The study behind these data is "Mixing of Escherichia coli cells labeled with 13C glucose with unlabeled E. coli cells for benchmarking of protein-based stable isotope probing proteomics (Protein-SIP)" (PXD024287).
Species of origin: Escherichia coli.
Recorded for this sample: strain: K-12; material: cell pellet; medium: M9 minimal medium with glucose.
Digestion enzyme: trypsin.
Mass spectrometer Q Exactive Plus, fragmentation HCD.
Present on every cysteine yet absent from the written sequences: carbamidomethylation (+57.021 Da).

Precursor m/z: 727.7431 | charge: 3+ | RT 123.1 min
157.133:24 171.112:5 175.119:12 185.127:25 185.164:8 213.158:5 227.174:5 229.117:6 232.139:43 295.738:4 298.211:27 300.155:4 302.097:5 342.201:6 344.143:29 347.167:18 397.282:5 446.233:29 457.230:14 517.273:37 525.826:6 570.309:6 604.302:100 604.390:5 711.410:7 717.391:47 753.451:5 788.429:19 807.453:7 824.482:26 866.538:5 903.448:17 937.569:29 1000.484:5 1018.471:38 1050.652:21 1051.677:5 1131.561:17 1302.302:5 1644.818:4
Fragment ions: 175.119 (y1); 232.139 (y2); 347.167 (y3); 446.233 (y4); 517.273 (y5); 604.302 (y6); 717.391 (y7); 788.429 (y8); 903.448 (y9); 1018.471 (y10); 1131.561 (y11); 185.127 (b2); 298.211 (b3); 397.282 (b4); 711.410 (b7); 824.482 (b8); 937.569 (b9); 1050.652 (b10); 807.453 (b8-NH3); 157.133 (a2); 171.112 (int. AV); 185.164 (int. LV-CO); 213.158 (int. LV); 227.174 (int. LL); 229.117 (int. LD); 300.155 (int. DAL); 302.097 (int. DDA); 342.201 (int. ILD); 344.143 (int. LDD); 457.230 (int. ILDD)
Best candidate: ALLVNAEILILDDALSAVDGR (99%)
Theoretical neutral mass: 2180.2052 Da; Precursor error: +1.0 ppm; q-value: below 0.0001; Source protein: Multidrug resistance-like ATP-binding protein MdlA (mdlA, P77265); Position in protein: 486-506; Measured neutral mass: 2180.207 Da; Order not shown by the fragments: A1-L2, N5-E7